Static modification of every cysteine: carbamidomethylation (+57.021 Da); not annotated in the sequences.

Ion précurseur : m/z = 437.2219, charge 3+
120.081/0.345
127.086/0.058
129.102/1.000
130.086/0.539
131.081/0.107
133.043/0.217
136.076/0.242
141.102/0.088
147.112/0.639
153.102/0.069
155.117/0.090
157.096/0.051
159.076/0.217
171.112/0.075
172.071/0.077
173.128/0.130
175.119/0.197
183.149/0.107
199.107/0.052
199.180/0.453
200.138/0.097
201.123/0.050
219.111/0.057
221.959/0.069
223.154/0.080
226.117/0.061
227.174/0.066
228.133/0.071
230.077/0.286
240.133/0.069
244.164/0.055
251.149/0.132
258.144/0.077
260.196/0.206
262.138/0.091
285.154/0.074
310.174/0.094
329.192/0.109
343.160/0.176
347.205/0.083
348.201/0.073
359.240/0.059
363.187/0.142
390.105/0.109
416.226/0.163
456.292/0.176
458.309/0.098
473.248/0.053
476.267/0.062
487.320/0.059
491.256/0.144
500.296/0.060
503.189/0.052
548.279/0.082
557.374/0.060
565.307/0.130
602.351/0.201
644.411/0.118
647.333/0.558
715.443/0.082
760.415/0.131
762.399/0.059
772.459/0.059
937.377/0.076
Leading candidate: KFASGGCDNLIK (confident)
Mods: only the fixed ones
Monoisotopic mass: 1308.6496 Da
Cleavages seen: 8 of 11
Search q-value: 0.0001
Protein: Protein SEC13 homolog (Sec13, Q9D1M0)
Location: 181-192
Organism: Mus musculus
Peak assignments:
mz,ion
147.112,y1
260.196,y2
487.320,y4
244.164,y4^2
602.351,y5
347.205,b3
491.256,b5
548.279,b6
937.377,b9
129.102,y1-18
130.086,y1-17
329.192,b3-18
416.226,b4-18
473.248,b5-18
343.160,int DNL
390.105,int CDN
503.189,int CDNL
120.081,imm. F
133.043,imm. C(cam)
Further peaks fit a co-eluting peptide: LIGNLSEK (2+, m/z 437.25): b2 227.174, y3 363.187, y4 476.267, y6 647.333, y7 760.415

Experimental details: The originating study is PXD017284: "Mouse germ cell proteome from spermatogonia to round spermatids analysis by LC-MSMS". The sample under study is from Mus musculus. Proteomic profiling of mouse male germ cells isolated at nine sub-stages of spermatogenesis, from spermatogonia through meiosis to round spermatids. Each sample's peptides were split into five high-pH fractions and each fraction was analysed three times. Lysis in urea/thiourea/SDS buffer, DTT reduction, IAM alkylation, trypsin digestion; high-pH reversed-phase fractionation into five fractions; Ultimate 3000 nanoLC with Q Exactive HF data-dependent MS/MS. Sample details: material: male germ cells; fraction: fraction 3. Protein cleavage by trypsin. The instrument in this experiment was Q Exactive HF; ions were fragmented by HCD.